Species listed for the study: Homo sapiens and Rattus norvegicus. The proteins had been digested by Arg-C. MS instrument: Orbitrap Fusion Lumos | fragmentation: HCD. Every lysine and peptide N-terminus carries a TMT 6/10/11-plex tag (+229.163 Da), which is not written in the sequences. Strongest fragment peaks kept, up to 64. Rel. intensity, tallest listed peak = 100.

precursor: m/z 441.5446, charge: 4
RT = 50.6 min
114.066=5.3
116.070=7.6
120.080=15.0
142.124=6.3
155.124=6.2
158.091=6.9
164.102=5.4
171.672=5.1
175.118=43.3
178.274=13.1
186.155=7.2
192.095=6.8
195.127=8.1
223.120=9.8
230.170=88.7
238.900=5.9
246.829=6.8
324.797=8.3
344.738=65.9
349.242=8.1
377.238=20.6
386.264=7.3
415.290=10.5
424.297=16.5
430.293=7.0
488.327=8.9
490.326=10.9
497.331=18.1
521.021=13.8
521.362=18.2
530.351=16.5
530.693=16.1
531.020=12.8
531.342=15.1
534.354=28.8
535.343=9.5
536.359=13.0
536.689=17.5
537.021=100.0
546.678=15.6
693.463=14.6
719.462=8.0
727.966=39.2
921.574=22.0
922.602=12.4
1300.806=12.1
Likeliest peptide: FIKIDGKVR
Assignment confidence: 85%
Other contenders: FLKIDGKVR, 15%
PTMs: only the fixed ones | Formula: C74[13C]12H146N17[15N]3O18 | Theoretical neutral mass: 1762.1438 Da | Error: +3.1 ppm | Matched intensity: 39% | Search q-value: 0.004 | Order not fixed by the main ion series: I4-D5, G6-K7
Fragment matches, assuming the first: 230.170 intact tag, 344.738 y4^2, 175.118 y1, 377.238 b1, 497.331 b7^3, 424.297 b3^2, 530.351 b8^3, 120.080 F immonium, 490.326 b2, 415.290 b3-H2O^2, 349.242 a1, 158.091 y1-NH3